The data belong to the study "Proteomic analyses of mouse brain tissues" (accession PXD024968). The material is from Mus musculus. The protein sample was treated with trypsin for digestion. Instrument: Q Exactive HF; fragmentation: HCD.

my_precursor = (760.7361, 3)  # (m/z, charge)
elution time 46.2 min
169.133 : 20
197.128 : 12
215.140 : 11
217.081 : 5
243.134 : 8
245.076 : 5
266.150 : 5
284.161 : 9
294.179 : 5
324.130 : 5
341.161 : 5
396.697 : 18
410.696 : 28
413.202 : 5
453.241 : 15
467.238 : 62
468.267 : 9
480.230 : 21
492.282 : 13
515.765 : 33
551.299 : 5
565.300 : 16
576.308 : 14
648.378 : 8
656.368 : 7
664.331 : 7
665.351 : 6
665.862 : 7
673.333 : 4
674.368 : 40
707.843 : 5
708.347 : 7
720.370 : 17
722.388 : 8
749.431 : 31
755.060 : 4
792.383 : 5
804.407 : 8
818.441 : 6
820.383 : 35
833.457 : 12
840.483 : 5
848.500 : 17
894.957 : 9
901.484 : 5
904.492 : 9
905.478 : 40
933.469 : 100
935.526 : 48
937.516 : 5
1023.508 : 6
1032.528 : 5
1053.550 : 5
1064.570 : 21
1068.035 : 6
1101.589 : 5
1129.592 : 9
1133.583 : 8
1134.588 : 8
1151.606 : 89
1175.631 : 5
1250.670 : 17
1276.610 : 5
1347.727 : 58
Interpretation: DAHRPGWLPVSESVTRPTFK - 0.99
Formula: C103H158N30O29; Monoisotopic mass: 2279.1811 Da; Precursor error: +2.4 ppm; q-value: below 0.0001
Marked peaks: int. PV-CO (169.133), int. PV (197.128), int. SE (217.081), int. PVS-H2O (266.150), int. PVS (284.161), y2 (294.179), b3 (324.130), int. PGW (341.161), b7++ (410.696), int. PVSE (413.202), b8++ (467.238), y8++ (468.267), b4 (480.230), y4 (492.282), b9++ (515.765), int. PGWLP (551.299), b10++ (565.300), y10++ (576.308), y5 (648.378), b12-H2O++ (664.331), y12-NH3++ (665.862), b12++ (673.333), y12++ (674.368), b13-H2O++ (707.843), b13-NH3++ (708.347), y13-NH3++ (722.388), y6 (749.431), parent-NH3+++ (755.060), b7 (820.383), y7 (848.500), b16++ (894.957), a8 (905.478), b8 (933.469), y8 (935.526), y9 (1064.570), a10 (1101.589), b10 (1129.592), y10-H2O (1133.583), y10-NH3 (1134.588), y10 (1151.606), y11 (1250.670), y12 (1347.727)